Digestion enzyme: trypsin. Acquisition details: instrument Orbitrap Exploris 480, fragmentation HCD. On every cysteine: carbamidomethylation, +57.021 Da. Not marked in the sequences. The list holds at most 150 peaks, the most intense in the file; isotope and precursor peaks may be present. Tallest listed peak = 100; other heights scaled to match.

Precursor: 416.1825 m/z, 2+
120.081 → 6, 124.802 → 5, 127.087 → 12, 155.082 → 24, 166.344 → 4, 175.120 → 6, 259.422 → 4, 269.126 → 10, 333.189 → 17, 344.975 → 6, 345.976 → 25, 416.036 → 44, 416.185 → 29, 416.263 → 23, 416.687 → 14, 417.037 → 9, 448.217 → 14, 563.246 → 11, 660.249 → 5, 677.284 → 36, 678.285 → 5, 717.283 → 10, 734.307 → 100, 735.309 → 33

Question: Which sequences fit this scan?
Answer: PGNDDASR
Match confidence: high

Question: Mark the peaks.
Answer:
ion	m/z
y1	175.120
y3	333.189
y4	448.217
y5	563.246
y6	677.284
y7	734.307
b2	155.082
b3	269.126
y7-NH3	717.283
a2	127.087
p^2	416.185
p^2+i	416.687
y6+i	678.285
y7+i	735.309

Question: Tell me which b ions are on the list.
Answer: b2 and b3.

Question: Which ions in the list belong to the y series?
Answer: y1, y3, y4, y5, y6 and y7.